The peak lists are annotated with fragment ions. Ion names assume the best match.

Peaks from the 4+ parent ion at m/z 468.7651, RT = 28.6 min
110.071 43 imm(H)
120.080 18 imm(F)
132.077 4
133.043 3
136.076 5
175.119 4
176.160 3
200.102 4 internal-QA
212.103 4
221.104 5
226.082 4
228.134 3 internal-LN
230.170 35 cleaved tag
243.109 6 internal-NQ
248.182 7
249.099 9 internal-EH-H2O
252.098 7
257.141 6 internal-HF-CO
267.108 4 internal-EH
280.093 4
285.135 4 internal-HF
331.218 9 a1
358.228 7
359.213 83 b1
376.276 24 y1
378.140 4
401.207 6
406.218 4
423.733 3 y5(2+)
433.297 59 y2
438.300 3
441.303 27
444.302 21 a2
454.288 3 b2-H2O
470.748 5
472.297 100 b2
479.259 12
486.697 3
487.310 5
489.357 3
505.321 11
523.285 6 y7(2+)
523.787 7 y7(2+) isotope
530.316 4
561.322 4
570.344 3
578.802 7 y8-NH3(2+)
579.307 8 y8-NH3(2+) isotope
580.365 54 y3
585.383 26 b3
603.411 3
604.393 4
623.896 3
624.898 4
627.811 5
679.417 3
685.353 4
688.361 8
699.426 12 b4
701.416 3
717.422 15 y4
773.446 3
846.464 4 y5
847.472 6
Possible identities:
  [+229.1629]-ELLNQAQEHFGK[+229.1629], 99%
Mods: a TMT 6/10/11-plex tag on the N-terminus and a TMT 6/10/11-plex tag on K12 | Formula: C78[13C]8H136N20[15N]2O24 | Monoisotopic mass: 1871.0307 Da | Precursor error: +0.3 ppm | Share of listed intensity explained: 74% | Bond coverage: 10 of 11 | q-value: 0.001 | Protein: Serotransferrin (TF, P02787) | Position in protein: 284-295 | Termini: one end was not made by the enzyme | Residues whose order the peaks leave open: A6-Q7

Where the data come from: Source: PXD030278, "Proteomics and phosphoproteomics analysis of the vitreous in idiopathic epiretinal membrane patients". In terms of species, the sample is from Homo sapiens. Sample details: material: vitreous humor. Proteins were proteolysed with trypsin. Instrument: Orbitrap Exploris 480 (fragmentation by HCD).